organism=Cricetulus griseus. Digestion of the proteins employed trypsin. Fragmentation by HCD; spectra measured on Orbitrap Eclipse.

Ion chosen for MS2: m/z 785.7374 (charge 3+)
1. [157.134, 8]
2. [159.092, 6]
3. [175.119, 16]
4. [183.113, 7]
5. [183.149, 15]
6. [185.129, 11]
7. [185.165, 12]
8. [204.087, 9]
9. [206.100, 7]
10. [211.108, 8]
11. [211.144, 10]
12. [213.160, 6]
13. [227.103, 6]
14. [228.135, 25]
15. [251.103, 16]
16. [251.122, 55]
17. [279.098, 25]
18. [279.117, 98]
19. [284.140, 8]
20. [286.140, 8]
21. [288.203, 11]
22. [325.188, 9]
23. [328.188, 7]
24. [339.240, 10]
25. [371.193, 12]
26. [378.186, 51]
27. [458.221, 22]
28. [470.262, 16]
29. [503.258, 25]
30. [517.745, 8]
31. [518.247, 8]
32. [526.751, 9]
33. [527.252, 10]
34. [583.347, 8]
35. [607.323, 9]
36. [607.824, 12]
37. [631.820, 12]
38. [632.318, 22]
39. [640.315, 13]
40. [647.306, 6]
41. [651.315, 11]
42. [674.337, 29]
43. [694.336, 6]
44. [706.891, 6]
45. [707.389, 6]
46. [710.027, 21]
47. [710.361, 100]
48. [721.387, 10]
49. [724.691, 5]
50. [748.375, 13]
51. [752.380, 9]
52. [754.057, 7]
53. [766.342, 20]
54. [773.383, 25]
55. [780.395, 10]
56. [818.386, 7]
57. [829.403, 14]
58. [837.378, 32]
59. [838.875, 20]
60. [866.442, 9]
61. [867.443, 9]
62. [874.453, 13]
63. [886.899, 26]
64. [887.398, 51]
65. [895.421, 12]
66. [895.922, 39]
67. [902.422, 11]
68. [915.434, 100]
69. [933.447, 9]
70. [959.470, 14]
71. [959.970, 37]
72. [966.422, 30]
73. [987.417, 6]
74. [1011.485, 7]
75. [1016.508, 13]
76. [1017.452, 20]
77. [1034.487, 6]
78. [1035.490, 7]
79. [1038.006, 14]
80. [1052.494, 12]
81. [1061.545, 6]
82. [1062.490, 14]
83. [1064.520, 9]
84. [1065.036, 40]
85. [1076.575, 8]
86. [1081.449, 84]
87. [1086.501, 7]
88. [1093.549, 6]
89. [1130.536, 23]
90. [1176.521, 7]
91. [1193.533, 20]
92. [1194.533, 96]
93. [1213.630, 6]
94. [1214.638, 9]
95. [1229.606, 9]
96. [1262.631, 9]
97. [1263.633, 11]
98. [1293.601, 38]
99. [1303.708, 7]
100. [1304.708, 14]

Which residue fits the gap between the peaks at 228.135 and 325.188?
The gap equals 97.053 and corresponds to proline (P), which has a residue mass of 97.053.

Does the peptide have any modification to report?
No, none to report.

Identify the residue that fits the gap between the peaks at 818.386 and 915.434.
Gap of 97.048 observed, consistent with residue mass 97.053 for proline (P).

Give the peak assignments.
175.119 y1 +R
503.258 y5
818.386 y7 +WE
915.434 y8 +P
458.221 y8²⁺
1052.494 y9 +H
526.751 y9²⁺
1262.631 y11 +PL
631.820 y11²⁺
773.383 y13²⁺ +PW
895.421 y15²⁺ +DE
959.470 y16²⁺ +K
710.027 y18³⁺ +PL
228.135 b2 +LN
325.188 b3 +P
1303.708 b11
1034.487 y9-H2O
517.745 y9-H2O²⁺
211.108 b2-NH3
339.240 int(PLK)
159.092 imm(W)
518.247 y9-H2O²⁺ M+1
527.252 y9²⁺ M+1
1035.490 y9-H2O M+1
1263.633 y11 M+1

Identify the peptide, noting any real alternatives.
LNPLKDEPWPLHPWEPGSSR (99%)